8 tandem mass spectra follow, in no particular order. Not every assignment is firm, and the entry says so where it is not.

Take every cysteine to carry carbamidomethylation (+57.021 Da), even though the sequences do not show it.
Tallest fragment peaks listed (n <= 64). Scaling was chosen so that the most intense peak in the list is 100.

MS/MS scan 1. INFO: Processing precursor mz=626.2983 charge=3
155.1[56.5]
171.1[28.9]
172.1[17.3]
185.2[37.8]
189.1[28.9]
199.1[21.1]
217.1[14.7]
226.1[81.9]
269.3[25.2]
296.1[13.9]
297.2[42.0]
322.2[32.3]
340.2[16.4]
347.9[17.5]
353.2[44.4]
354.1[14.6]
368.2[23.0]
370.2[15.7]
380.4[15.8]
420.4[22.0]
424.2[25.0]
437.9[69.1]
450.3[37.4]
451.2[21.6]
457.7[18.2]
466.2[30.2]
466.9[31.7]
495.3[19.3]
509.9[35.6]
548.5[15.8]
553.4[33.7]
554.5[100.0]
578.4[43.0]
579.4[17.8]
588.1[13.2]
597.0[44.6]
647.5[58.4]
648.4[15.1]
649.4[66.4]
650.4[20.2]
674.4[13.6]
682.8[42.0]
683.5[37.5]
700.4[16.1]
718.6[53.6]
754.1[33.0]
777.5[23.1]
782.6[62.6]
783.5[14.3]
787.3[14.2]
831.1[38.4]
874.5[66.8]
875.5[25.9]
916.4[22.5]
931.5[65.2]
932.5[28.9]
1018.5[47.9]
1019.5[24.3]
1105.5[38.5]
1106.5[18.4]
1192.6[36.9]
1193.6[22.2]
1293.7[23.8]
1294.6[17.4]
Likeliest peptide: ESPGAAATSSSGPQAQQHR[+10.0083] (prob. 0.99)
Modifications: a heavy SILAC label on R19
Share of listed intensity explained: 71%
Measured neutral mass: 1875.873 Da
Explained peaks: 554.5 (y17+++) | 437.9 (y7++) | 874.5 (y7) | 649.4 (y5) | 931.5 (y8) | 782.6 (y16++) | 647.5 (y12++) | 718.6 (y14++) | 1018.5 (y9) | 597.0 (y11++) | 353.2 (b4-H2O) | 578.4 (y4) | 682.8 (y13++) | 1105.5 (y10) | 831.1 (y17++) | 185.2 (y1) | 450.3 (y3) | 1192.6 (y11) | 509.9 (y9++) | 553.4 (y10++) | 754.1 (y15++) | 322.2 (y2) | 466.2 (y8++) | 189.1 (a2) | 932.5 (y8 isotope) | 875.5 (y7 isotope) | 424.2 (b5-H2O) | 1019.5 (y9 isotope) | 1293.7 (y12) | 777.5 (y6) | 1193.6 (y11 isotope) | 199.1 (b2-H2O) | 495.3 (b6-H2O) | 1106.5 (y10 isotope) | 579.4 (y4 isotope) | 1294.6 (y12 isotope) | 340.2 (y9+++) | 217.1 (b2) | 354.1 (b4-H2O isotope) | 296.1 (b3-H2O)

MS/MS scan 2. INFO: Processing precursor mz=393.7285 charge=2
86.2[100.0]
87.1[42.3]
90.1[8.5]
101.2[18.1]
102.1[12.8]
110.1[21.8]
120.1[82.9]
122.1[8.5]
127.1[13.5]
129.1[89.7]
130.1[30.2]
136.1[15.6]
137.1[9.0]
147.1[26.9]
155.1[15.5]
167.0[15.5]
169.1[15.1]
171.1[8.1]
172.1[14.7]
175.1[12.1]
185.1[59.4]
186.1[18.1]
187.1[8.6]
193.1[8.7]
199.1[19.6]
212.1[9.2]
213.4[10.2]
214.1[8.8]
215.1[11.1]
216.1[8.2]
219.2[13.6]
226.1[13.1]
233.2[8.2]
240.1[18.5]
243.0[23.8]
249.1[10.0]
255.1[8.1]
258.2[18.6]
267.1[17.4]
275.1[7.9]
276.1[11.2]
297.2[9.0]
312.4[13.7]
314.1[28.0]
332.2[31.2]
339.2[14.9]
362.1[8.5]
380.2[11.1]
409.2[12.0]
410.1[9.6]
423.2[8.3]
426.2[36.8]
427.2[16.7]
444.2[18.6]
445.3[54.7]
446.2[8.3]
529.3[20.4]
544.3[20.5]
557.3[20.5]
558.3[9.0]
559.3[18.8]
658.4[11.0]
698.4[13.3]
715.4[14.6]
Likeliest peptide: AGNVIFR[+10.0083] (prob. 0.99)
Modifications: a heavy SILAC label on R7
Share of listed intensity explained: 44%
Measured neutral mass: 785.442 Da
Explained peaks: 86.2 (imm(L/I)) | 129.1 (b2) | 120.1 (imm(F)) | 185.1 (y1) | 445.3 (y3) | 332.2 (y2) | 314.1 (y2-H2O or a4) | 243.0 (b3) | 544.3 (y4) | 715.4 (y6) | 698.4 (y6-NH3) | 226.1 (b3-NH3) | 215.1 (a3) | 658.4 (y5) | 446.2 (y3 isotope)

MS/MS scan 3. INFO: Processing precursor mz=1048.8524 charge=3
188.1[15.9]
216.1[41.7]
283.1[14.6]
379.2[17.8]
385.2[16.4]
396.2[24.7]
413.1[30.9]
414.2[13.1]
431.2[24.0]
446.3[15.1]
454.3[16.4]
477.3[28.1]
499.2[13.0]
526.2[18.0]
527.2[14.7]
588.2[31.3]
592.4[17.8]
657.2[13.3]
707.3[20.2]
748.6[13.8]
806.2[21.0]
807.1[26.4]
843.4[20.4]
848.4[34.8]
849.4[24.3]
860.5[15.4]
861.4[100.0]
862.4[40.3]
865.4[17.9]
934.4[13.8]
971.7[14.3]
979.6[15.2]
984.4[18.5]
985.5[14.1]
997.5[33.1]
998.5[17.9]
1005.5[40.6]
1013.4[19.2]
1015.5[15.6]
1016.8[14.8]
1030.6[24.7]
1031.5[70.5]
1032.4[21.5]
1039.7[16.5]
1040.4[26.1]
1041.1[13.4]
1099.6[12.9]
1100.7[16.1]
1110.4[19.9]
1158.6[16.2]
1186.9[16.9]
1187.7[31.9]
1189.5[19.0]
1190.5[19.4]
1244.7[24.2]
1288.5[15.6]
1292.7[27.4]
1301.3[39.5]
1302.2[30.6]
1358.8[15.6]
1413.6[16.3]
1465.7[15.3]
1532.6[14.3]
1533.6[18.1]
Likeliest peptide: no reliable match
Measured neutral mass: 3143.535 Da

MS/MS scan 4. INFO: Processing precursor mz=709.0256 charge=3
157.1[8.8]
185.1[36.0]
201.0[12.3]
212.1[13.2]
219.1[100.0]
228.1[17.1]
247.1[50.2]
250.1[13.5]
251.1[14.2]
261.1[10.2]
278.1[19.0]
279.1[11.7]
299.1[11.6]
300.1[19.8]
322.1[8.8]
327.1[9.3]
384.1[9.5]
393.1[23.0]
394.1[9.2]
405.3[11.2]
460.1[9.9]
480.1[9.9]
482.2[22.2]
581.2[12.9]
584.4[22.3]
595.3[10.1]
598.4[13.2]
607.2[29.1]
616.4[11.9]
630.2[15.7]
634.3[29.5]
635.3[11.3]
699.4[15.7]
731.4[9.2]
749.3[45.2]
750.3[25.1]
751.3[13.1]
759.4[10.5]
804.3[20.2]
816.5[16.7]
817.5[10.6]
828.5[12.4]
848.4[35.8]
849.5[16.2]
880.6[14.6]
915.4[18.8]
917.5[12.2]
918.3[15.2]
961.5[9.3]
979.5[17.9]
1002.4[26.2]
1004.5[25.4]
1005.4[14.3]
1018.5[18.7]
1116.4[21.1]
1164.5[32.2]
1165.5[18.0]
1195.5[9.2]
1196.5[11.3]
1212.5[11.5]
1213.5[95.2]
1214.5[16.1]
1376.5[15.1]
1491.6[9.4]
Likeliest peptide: VFFVHEGYQGLVDGGDHIK[+8.0142] (prob. 0.99)
Modifications: a heavy SILAC label on K19
Share of listed intensity explained: 41%
Measured neutral mass: 2124.055 Da
Explained peaks: 219.1 (a2) | 247.1 (b2) | 749.3 (y7) | 848.4 (y8) | 1164.5 (b10) | 634.3 (y6) | 1004.5 (y18-H2O++) | 750.3 (y7 isotope) | 1018.5 (y10) | 1165.5 (b10 isotope) | 979.5 (b8) | 816.5 (b7) | 849.5 (y8 isotope) | 630.2 (b5) | 635.3 (y6 isotope) | 405.3 (y3) | 817.5 (b7 isotope) | 759.4 (b6) | 1491.6 (b13) | 961.5 (y9 or b8-H2O) | 731.4 (y7-H2O or a6)

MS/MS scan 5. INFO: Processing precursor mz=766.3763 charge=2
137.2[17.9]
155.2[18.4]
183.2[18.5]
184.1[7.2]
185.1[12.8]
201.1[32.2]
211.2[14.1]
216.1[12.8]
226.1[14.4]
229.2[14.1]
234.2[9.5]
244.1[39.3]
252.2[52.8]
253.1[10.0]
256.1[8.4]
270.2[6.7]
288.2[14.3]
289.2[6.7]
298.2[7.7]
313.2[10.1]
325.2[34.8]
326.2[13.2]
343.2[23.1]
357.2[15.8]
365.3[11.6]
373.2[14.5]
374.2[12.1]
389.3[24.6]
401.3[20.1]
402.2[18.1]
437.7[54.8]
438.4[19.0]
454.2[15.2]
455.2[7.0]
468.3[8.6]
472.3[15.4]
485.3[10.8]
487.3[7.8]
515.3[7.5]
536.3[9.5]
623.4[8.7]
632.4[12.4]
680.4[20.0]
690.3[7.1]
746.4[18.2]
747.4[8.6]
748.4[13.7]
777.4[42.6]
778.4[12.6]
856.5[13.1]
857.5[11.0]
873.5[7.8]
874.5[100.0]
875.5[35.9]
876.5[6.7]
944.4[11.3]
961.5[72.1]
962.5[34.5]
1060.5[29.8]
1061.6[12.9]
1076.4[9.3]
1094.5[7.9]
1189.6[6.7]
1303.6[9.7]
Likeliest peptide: EVNEVSQNFQTTK[+8.0142] (prob. 0.99)
Modifications: a heavy SILAC label on K13
Share of listed intensity explained: 55%
Measured neutral mass: 1530.738 Da
Explained peaks: 874.5 (y7) | 961.5 (y8) | 437.7 (y7++) | 875.5 (y7 isotope) | 325.2 (b3-H2O) | 962.5 (y8 isotope) | 201.1 (a2) | 1060.5 (y9) | 343.2 (b3) | 155.2 (y1) | 746.4 (y6) | 137.2 (y1-H2O) | 357.2 (y3) | 472.3 (b4) | 454.2 (b4-H2O) | 229.2 (b2) | 211.2 (b2-H2O) | 856.5 (y7-H2O) | 1061.6 (y9 isotope) | 632.4 (y5) | 944.4 (y8-NH3) | 485.3 (y4) | 1303.6 (y11) | 468.3 (y4-NH3) | 747.4 (y6 isotope) | 256.1 (y2) | 1189.6 (y10)

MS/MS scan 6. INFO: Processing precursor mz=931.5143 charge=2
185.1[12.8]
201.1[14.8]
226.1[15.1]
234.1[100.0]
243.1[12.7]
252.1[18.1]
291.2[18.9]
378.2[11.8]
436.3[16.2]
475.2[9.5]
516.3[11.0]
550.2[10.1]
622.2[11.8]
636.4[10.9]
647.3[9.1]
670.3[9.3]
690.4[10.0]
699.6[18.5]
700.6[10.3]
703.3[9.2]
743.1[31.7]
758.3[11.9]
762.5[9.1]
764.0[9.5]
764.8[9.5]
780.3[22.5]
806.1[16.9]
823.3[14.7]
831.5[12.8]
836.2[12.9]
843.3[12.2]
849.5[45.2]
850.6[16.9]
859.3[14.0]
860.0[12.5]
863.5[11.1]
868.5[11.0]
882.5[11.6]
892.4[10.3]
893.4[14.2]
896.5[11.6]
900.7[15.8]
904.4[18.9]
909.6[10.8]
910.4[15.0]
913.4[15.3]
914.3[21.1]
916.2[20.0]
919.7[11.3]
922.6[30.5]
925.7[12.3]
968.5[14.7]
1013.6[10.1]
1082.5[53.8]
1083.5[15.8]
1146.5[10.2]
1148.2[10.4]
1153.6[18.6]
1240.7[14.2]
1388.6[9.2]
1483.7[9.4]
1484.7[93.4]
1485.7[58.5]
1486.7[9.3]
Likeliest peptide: SGPK[+8.0142]PFSAPK[+8.0142]PQTSPSPK[+8.0142] (prob. 0.99)
Modifications: a heavy SILAC label on K4, a heavy SILAC label on K10 and a heavy SILAC label on K18
Share of listed intensity explained: 53%
Measured neutral mass: 1861.014 Da
Explained peaks: 234.1 (y2-H2O) | 1484.7 (y14) | 1485.7 (y14 isotope) | 1082.5 (y10) | 849.5 (y8) | 743.1 (y14++) | 922.6 (parent-H2O++) | 780.3 (b8) | 1153.6 (y11) | 252.1 (y2) | 806.1 (b16++) | 850.6 (y8 isotope) | 436.3 (y4) | 1083.5 (y10 isotope) | 968.5 (y9-NH3) | 1240.7 (y12) | 622.2 (b6) | 378.2 (b4) | 1013.6 (b10) | 475.2 (b5) | 670.3 (b13++)

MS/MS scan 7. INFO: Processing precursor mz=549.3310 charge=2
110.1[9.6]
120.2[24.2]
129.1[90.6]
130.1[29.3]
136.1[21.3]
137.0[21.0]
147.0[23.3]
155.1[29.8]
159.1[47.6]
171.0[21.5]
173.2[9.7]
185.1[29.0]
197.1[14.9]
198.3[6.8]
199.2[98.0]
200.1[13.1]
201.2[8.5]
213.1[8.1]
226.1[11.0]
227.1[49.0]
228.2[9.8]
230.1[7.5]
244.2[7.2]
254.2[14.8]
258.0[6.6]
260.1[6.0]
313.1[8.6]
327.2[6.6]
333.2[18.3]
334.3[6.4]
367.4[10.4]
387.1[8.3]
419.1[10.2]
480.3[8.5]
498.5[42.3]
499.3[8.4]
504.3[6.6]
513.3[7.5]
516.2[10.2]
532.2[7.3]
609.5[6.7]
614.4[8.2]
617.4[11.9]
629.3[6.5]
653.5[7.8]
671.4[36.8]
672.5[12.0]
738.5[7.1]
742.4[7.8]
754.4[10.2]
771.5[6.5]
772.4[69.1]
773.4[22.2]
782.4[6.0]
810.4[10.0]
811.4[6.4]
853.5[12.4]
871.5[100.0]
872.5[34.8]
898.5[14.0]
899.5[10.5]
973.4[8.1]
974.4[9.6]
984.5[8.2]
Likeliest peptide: LIVTGTSIQR[+10.0083] (prob. 0.99)
Modifications: a heavy SILAC label on R10
Share of listed intensity explained: 41%
Measured neutral mass: 1096.647 Da
Explained peaks: 871.5 (y8) | 199.2 (a2) | 772.4 (y7) | 227.1 (b2) | 671.4 (y6) | 872.5 (y8 isotope) | 185.1 (y1) | 773.4 (y7 isotope) | 853.5 (y8-H2O) | 754.4 (y7-H2O) | 313.1 (y2) | 984.5 (y9) | 614.4 (y5) | 513.3 (y4) | 327.2 (y6-H2O++)

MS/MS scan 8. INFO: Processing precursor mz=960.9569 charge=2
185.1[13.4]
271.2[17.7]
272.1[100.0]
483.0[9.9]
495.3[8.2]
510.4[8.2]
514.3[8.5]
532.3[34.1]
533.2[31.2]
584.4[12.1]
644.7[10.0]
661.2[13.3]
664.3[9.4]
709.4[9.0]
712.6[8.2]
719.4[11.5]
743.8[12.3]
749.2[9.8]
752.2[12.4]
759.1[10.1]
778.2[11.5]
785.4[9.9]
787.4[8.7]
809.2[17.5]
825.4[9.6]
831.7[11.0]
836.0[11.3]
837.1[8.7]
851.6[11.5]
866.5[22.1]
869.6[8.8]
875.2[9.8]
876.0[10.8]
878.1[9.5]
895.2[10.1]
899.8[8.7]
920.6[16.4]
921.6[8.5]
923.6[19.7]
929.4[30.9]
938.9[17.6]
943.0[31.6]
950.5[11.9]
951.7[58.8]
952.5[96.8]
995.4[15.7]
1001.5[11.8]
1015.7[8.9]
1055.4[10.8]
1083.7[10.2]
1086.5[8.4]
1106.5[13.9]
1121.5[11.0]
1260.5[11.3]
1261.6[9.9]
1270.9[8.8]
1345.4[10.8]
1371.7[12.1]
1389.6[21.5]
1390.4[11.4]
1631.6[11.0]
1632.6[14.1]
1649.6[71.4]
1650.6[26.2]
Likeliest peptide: R[+10.0083]LHDEK[+8.0142]EETAGSYDSR[+10.0083] (prob. 0.99)
Modifications: a heavy SILAC label on R1, a heavy SILAC label on K6 and a heavy SILAC label on R16
Share of listed intensity explained: 43%
Measured neutral mass: 1919.899 Da
Explained peaks: 272.1 (y2) | 1649.6 (b14) | 951.7 (parent-H2O++) | 532.3 (b4) | 1650.6 (b14 isotope) | 866.5 (y8) | 1389.6 (y12) | 995.4 (y9) | 1632.6 (b14-NH3) | 1106.5 (y10-H2O) | 185.1 (y1) | 661.2 (b5) | 1371.7 (b12) | 1260.5 (y11) | 1631.6 (b14-H2O) | 1055.4 (b8) | 1261.6 (y11 isotope) | 825.4 (b14++) | 878.1 (y15++) | 514.3 (b4-H2O)

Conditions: Species of origin: Homo sapiens. Tandem mass spectra were obtained on Orbitrap Fusion. Fragment m/z values are accurate only to about 0.5.